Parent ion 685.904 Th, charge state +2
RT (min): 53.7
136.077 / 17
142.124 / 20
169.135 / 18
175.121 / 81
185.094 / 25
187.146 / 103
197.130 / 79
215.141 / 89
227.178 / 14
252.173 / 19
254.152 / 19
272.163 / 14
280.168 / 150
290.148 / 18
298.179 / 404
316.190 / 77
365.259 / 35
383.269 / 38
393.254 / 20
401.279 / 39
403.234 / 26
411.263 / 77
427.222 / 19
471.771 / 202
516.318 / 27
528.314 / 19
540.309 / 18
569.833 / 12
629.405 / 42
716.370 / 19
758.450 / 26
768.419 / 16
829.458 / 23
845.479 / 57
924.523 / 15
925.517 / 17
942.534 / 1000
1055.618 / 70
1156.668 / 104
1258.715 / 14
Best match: LTTLPSELLLDR, probability 0.99
PTMs: none | Molecular formula: C61H107N15O20 | Calculated mass: 1369.7817 Da | Bonds covered: 10 of 11 | Taxon: Homo sapiens | Neutral mass: 1369.793 Da | Residues the ladder does not order: L1-T2
What each peak is: 175.121 -> y1; 185.094 -> internal PS; 187.146 -> a2; 197.130 -> b2-H2O; 215.141 -> b2; 227.178 -> internal LL; 290.148 -> y2; 298.179 -> b3-H2O; 316.190 -> b3; 403.234 -> y3; 411.263 -> b4-H2O; 427.222 -> internal LPSE; 471.771 -> y8²⁺; 516.318 -> y4; 528.314 -> y9²⁺; 540.309 -> internal PSELL; 569.833 -> y10-H2O²⁺; 629.405 -> y5; 758.450 -> y6; 845.479 -> y7; 924.523 -> y8-H2O; 942.534 -> y8; 1055.618 -> y9; 1156.668 -> y10

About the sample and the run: Derived from Homo sapiens. Fragmented by HCD.